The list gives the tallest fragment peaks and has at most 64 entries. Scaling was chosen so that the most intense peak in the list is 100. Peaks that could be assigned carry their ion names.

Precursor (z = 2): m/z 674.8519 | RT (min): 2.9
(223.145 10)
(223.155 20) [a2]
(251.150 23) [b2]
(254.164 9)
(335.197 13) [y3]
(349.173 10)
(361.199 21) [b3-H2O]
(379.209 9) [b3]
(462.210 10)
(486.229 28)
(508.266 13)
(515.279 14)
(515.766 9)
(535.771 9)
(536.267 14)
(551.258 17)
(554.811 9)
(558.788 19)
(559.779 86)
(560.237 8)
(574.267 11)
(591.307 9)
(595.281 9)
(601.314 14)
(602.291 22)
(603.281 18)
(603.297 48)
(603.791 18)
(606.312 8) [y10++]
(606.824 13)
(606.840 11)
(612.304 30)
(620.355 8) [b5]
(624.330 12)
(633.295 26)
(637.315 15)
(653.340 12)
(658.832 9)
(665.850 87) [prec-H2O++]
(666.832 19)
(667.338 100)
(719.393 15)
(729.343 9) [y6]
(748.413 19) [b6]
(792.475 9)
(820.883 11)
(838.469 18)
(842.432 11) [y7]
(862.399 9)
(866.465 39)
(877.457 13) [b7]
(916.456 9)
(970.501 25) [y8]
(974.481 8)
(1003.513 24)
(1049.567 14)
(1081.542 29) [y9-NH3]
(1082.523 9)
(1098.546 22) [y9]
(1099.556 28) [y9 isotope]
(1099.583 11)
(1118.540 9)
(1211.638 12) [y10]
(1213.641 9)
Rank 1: HIQQLQEHTSK
P(correct): 99%
PTMs: none
Formula: C57H93N19O19
Theoretical neutral mass: 1347.6895 Da
Share of listed intensity explained: 30%
Cleavages seen: 8 of 10

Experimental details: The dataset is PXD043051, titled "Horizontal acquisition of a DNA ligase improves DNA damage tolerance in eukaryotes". The sample was sourced from Adineta vaga. Recorded for this sample: material: whole animal soluble protein extract. Digestion protease: trypsin. Analysis was carried out on timsTOF Pro.